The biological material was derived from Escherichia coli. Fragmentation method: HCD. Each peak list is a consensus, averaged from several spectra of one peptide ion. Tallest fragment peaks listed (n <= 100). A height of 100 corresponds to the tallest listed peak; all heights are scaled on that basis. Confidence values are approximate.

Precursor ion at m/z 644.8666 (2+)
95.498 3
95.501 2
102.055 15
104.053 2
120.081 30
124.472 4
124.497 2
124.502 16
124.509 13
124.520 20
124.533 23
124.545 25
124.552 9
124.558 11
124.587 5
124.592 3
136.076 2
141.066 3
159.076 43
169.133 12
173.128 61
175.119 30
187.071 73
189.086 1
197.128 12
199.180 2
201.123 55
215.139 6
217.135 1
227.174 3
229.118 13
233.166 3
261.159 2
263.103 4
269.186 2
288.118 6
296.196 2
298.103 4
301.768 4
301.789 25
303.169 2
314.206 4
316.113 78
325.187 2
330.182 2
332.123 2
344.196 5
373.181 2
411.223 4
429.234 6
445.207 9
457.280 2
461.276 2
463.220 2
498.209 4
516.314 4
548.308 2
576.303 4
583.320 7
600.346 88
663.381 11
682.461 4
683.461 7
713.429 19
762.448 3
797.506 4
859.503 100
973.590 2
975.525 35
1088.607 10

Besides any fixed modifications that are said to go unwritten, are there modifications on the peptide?
No reportable modification.

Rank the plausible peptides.
SLIDFIPLNTR, confident

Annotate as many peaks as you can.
{"120.081": "imm(F)", "173.128": "a2", "175.119": "y1", "201.123": "b2", "296.196": "b3-18", "314.206": "b3", "325.187": "PLN internal", "373.181": "y3-17", "411.223": "b4-18", "429.234": "b4", "548.308": "a5", "576.303": "b5", "583.320": "y5-17", "600.346": "y5", "713.429": "y6", "975.525": "y8", "1088.607": "y9"}

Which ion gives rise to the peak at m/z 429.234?
m/z 429.234 corresponds to b4, i.e. the first 4 residues (SLID), charge 1+.

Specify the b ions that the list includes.
b2, b3, b4 and b5.

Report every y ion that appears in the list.
y1, y5, y6, y8 and y9.